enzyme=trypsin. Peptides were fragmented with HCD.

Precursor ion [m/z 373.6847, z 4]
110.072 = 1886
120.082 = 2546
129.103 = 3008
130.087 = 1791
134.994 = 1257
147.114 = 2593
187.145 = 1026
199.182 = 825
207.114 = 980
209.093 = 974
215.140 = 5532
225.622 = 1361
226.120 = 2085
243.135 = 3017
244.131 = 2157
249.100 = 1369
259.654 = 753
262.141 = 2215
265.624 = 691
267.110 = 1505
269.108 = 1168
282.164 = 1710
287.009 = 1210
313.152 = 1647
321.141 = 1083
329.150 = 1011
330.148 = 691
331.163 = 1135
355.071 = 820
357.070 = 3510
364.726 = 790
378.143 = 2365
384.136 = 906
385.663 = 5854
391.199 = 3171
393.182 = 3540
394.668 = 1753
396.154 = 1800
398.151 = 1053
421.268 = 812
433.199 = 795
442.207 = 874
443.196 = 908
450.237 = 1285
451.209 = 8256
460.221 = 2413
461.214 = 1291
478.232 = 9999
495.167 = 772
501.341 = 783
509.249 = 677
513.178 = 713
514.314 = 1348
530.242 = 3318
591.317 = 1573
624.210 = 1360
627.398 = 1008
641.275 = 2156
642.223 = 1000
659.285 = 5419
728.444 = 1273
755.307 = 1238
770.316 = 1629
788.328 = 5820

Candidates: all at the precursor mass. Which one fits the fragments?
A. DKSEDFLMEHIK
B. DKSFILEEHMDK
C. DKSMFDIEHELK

Choice B (DKSFILEEHMDK). Compare the matched b and y ions: 3 for A, 14 for B and 3 for C.

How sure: 0.99
Identified fragments: b4 = 478.232, y7²⁺ = 451.209, y6-H2O²⁺ = 385.663, y6 = 788.328, internal-LE-CO = 215.140, y5 = 659.285, y3 = 393.182, y4 = 530.242, internal-LE = 243.135, y1-H2O = 129.103, y1 = 147.114, imm(F) = 120.082, b4-H2O = 460.221, internal-EEH-H2O = 378.143, y2 = 262.141, b2 = 244.131, y5-H2O = 641.275, b2-H2O = 226.120, imm(H) = 110.072, internal-EEH = 396.154, y1-NH3 = 130.087, y6²⁺ = 394.668, b3-H2O = 313.152, y6-H2O = 770.316, b5 = 591.317, internal-EH = 267.110, internal-EH-H2O = 249.100, a4 = 450.237, internal-HM = 269.108, b3 = 331.163, y5-H2O²⁺ = 321.141, internal-EHM = 398.151, internal-HMD = 384.136, y7-H2O²⁺ = 442.207, internal-EHMD = 513.178, y5²⁺ = 330.148, y4²⁺ = 265.624